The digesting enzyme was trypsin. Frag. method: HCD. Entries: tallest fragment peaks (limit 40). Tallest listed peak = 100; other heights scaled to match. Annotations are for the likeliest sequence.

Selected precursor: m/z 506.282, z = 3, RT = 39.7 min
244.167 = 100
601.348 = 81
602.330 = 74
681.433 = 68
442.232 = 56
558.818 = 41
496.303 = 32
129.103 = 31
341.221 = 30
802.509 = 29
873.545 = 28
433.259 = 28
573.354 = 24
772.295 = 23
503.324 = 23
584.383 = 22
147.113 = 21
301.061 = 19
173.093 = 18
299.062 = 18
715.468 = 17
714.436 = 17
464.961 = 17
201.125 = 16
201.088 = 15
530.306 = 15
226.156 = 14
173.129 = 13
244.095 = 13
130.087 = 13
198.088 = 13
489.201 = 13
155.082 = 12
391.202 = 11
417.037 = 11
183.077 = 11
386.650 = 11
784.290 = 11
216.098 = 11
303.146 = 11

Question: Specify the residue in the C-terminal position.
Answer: K, lysine.

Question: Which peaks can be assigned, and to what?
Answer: y1 +K 147.113, y4 +EKV 503.324, y6 +LV 715.468, y7 +S 802.509, y8 +A 873.545, y10²⁺ +GE 530.306, y11²⁺ +G 558.818, y12²⁺ +S 602.330, b2 +EA 201.088, y1-H2O 129.103, y1-NH3 130.087, y5-H2O 584.383, b2-H2O 183.077, a2 173.093, internal GGE 244.095

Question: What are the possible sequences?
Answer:
* EALSGGEASLVEKVK - 99%

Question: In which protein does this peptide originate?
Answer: MAP7 domain-containing protein 2 (MAP7D2, Q96T17), residues 243 to 257.